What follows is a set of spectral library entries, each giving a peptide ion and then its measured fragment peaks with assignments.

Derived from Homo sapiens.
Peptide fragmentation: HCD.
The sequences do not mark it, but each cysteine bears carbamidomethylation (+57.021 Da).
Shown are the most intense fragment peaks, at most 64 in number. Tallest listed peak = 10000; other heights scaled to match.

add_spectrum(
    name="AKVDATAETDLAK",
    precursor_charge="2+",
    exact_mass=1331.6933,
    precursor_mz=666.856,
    ms2={101.07: 857, 110.07: 751, 129.10: (10000, "y1-H2O"), 130.09: (558, "y1-NH3"), 131.07: 179, 136.08: 1313, 141.07: 155, 145.06: 578, 147.11: (930, "y1"), 149.08: 155, 155.12: 348, 158.06: 175, 158.09: 356, 162.09: 198, 173.07: 347, 175.12: 710, 183.11: (664, "b2-NH3"), 183.15: 365, 186.09: 505, 200.14: (3567, "b2"), 218.15: (700, "y2"), 246.16: 793, 256.17: 919, 273.12: 577, 281.20: (1016, "b3-H2O"), 282.18: (157, "b3-NH3"), 299.21: (1362, "b3"), 305.14: 313, 323.15: 527, 331.23: (893, "y3"), 341.14: 212, 359.03: 683, 371.19: 166, 410.17: 181, 414.23: (554, "b4"), 417.16: (150, "int(AETD)"), 436.18: 154, 446.26: (444, "y4"), 464.21: 157, 503.26: 191, 547.31: (661, "y5"), 560.28: 2200, 565.25: 141, 631.25: 483, 631.34: (601, "y12++"), 639.25: 152, 648.29: 181, 659.35: 1002, 676.35: (546, "y6"), 683.30: 309, 702.32: 207, 747.39: (916, "y7"), 817.36: 165, 822.41: 444, 823.41: 707, 848.44: (1140, "y8"), 902.38: 380, 919.48: (1223, "y9"), 1002.46: (349, "b10"), 1016.48: (411, "y10-H2O"), 1034.50: (2854, "y10"), 1096.51: 165, 1115.55: (591, "b11"), 1133.57: (2773, "y11")}
)
Probability: 99%

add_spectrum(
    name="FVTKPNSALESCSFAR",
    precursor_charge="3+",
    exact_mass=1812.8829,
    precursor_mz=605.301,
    ms2={129.09: 607, 129.10: 6193, 136.08: 653, 147.11: 2658, 173.13: 906, 175.12: (3180, "y1"), 185.17: 707, 195.09: 923, 215.14: 716, 219.15: (5774, "a2"), 222.77: 583, 230.15: (924, "int(TK)"), 242.15: 997, 247.14: (1426, "b2"), 258.15: 726, 275.17: 663, 294.18: 1009, 312.15: 1208, 326.34: 603, 379.21: 571, 386.15: 759, 388.26: 698, 393.23: (825, "y3"), 405.14: 726, 409.23: 652, 432.57: 1132, 435.22: 880, 480.26: (3464, "y4"), 527.29: 643, 536.61: 631, 561.21: 763, 575.29: 758, 578.31: 5059, 584.31: 875, 586.32: 865, 587.31: 1356, 588.30: 1134, 591.29: 658, 599.82: 1202, 600.32: 1397, 601.83: 636, 639.35: 797, 639.84: 921, 640.29: (3030, "y5"), 648.34: 6055, 652.83: 669, 653.15: 775, 660.80: (819, "y12-H2O++"), 669.81: (992, "y12++"), 700.64: 672, 716.36: 790, 727.32: (9832, "y6"), 756.41: (872, "b7-H2O"), 803.39: 1087, 806.40: 947, 838.35: (866, "y7-H2O"), 845.45: (2880, "b8"), 856.36: (10000, "y7"), 958.51: 843, 969.45: (3866, "y8"), 1000.43: 924, 1016.82: 750, 1090.77: 814, 1338.62: (1296, "y12")}
)
Probability: 99%

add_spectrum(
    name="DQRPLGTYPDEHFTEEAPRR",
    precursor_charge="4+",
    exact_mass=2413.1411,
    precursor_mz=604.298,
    ms2={110.07: (912, "imm(H)"), 133.09: 580, 136.08: (6387, "imm(Y)"), 175.12: (1230, "y1"), 213.09: (701, "int(PD)"), 249.10: (485, "int(EH-H2O)"), 250.16: (1641, "y4++"), 267.11: (425, "int(EH)"), 284.01: 490, 314.68: (793, "y5++"), 342.13: (369, "int(PDE)"), 375.70: (417, "b7-H2O++"), 381.53: (695, "y9+++"), 384.70: (501, "b7++"), 400.19: (701, "b3"), 418.54: 1225, 424.54: (717, "y10+++"), 429.73: (916, "y7++"), 488.90: 544, 489.23: 573, 495.24: (5942, "y12+++"), 499.31: (516, "y4"), 503.26: (2710, "y8++"), 506.91: 818, 507.98: 491, 509.99: 542, 534.23: 678, 549.59: (493, "y13+++"), 549.93: (634, "y13+++ isotope"), 562.30: 956, 563.29: 519, 571.29: 352, 571.54: 509, 571.79: (2144, "y9++"), 575.54: (785, "y19++++"), 575.79: (1040, "y19++++ isotope"), 576.04: (998, "y19++++ 2nd isotope"), 599.79: (426, "prec-H2O++++"), 600.04: (930, "prec-NH3++++"), 600.29: (660, "prec-NH3++++ isotope"), 610.33: (425, "b5"), 627.31: (534, "y10-H2O++"), 627.81: (536, "y10-H2O++ isotope"), 635.37: 564, 636.31: (2729, "y10++"), 650.33: (638, "b6-NH3"), 653.38: 915, 667.36: (889, "b6"), 693.83: (2183, "y11++"), 724.37: 723, 733.34: (665, "y12-H2O++"), 733.84: (933, "y12-NH3++"), 740.40: (583, "a7"), 742.35: (10000, "y12++"), 750.39: (1815, "b7-H2O"), 768.40: (3447, "b7"), 788.44: 435, 816.44: 627, 823.88: (670, "y13++"), 887.43: 338, 903.47: (1193, "a8"), 931.47: (2197, "b8"), 1028.52: (378, "b9"), 1143.55: (802, "b10")}
)
Probability: 99%